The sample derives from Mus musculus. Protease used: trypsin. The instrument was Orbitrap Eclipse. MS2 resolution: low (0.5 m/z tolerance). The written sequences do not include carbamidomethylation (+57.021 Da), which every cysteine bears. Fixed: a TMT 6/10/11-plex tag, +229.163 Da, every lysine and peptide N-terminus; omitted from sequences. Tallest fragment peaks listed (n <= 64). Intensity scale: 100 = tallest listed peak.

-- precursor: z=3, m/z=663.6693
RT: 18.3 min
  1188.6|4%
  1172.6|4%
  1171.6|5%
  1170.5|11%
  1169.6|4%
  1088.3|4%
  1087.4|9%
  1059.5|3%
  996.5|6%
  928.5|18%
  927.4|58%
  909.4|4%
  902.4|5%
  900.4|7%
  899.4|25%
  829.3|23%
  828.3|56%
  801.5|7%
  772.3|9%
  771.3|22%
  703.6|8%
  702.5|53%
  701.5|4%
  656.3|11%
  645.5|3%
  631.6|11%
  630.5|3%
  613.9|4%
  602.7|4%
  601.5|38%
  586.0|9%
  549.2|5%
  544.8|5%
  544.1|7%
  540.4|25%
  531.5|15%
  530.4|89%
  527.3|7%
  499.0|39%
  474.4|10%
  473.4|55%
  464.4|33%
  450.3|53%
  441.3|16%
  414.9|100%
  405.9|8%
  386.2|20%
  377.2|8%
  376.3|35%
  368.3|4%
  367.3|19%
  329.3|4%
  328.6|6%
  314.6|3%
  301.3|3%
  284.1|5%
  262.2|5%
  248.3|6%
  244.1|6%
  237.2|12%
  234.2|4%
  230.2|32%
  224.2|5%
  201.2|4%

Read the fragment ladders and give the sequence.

With m/z 663.6693 and charge 3+, the precursor has a neutral mass of 1987.986 Da.

Reading the y ions from the C-terminus, with water plus a proton (19.018) as the start:
y1 376.3: +357.3 = K(+229.16)
y2 473.4: +97.1 = P
y3 530.4: +57.0 = G
y4 601.5: +71.1 = A
y5 702.5: +101.0 = T
y6 801.5: +99.0 = V
y7 902.4: +100.9 = T
From the last y ion to the whole peptide (MH+): 1086.6 = a gap, left open

The b-ion series, read from the N-terminus, with a start of 1.007 (one proton):
b1 367.3: +366.3 = H with the terminal +229.16
b2 527.3: +160.0 = C(+57.02)
b3 656.3: +129.0 = E
b4 771.3: +115.0 = D
b5 828.3: +57.0 = G
b6 927.4: +99.1 = V
b7 1087.4: +160.0 = C(+57.02)
b8 1188.6: +101.2 = T

The matched peptide is HCEDGVCTVTAGPK, calculated mass 1987.986 Da.

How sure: 0.99
Matched peaks: 237.2 -> y2(2+), 301.3 -> y4(2+), 367.3 -> b1, 368.3 -> b1 13C, 376.3 -> y1, 377.2 -> y1 13C, 386.2 -> b4(2+), 414.9 -> b5(2+), 464.4 -> b6(2+), 473.4 -> y2, 474.4 -> y2 13C, 527.3 -> b2, 530.4 -> y3, 531.5 -> y3 13C, 586.0 -> b8-18(2+), 601.5 -> y4, 602.7 -> y4 13C, 656.3 -> b3, 702.5 -> y5, 703.6 -> y5 13C, 771.3 -> b4, 772.3 -> b4 13C, 801.5 -> y6, 828.3 -> b5, 829.3 -> b5 13C, 899.4 -> a6, 902.4 -> y7, 909.4 -> b6-18, 927.4 -> b6, 928.5 -> b6 13C, 1087.4 -> b7, 1088.3 -> b7 13C, 1170.5 -> b8-18, 1171.6 -> b8-18 13C, 1188.6 -> b8